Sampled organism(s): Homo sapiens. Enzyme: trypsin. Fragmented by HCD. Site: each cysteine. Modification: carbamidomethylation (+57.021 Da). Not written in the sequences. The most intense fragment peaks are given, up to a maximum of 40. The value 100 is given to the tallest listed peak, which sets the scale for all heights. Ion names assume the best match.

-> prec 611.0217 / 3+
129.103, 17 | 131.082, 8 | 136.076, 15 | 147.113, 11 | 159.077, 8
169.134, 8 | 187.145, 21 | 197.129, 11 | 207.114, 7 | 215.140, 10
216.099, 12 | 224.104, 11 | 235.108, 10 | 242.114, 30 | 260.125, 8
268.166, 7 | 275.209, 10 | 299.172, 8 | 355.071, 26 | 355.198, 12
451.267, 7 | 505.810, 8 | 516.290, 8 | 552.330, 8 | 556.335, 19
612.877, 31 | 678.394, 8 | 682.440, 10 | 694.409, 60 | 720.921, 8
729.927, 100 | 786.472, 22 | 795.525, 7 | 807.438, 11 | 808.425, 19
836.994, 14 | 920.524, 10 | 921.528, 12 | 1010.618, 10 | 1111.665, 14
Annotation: 147.113 is y1 | 275.209 is y2 | 682.440 is y6 | 795.525 is y7 | 1010.618 is y9 | 505.810 is y9(2+) | 1111.665 is y10 | 556.335 is y10(2+) | 612.877 is y11(2+) | 694.409 is y12(2+) | 729.927 is y13(2+) | 786.472 is y14(2+) | 836.994 is y15(2+) | 159.077 is b2 | 260.125 is b3 | 129.103 is y1-H2O | 720.921 is y13-H2O(2+) | 242.114 is b3-H2O | 355.198 is b4-H2O | 131.082 is a2 | 187.145 is int. TI-CO | 197.129 is int. TI-H2O | 207.114 is int. AY-CO | 215.140 is int. TI | 216.099 is int. SQ | 235.108 is int. AY | 136.076 is immonium Y
Possible peptides:
* ASTIAYLTSQLHAAKKK (0.99)
Modified residues: none; Formula: C82H139N23O24; Theoretical neutral mass: 1830.0363 Da; Error: +3.8 ppm; Backbone bonds with an ion: 11 of 16; From protein: Coiled-coil domain-containing protein 92 (CCDC92, Q53HC0); Protein positions: 152-168; Species: Homo sapiens; Observed mass: 1830.043 Da; Stretches of unproven order: A1-S2, S9-Q10, H12-K15